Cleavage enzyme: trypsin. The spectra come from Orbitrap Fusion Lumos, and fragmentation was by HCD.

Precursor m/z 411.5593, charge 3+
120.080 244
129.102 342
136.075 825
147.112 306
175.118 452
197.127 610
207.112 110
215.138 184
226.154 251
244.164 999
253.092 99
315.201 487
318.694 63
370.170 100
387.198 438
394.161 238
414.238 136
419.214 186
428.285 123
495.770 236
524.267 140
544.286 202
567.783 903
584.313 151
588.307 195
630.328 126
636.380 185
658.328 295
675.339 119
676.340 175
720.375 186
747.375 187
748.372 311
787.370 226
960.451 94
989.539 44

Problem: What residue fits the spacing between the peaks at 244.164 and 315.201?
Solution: The step is 71.037; alanine (A) has residue mass 71.037 and matches it.

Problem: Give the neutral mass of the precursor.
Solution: Take the m/z, subtract 1.00728, multiply what remains by 3, and you get 1231.656 Da.

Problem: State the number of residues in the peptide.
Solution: 10 residues long.

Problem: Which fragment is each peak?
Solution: 147.112 [y1], 244.164 [y2], 315.201 [y3], 428.285 [y4], 414.238 [y7++], 495.770 [y8++], 676.340 [b5], 129.102 [y1-H2O], 226.154 [y2-H2O], 544.286 [b4-H2O], 658.328 [b5-H2O], 787.370 [b6-H2O], 215.138 [a2], 136.075 [imm(Y)]

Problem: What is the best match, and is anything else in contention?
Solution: EIYRNEIAPK, almost certain, 99%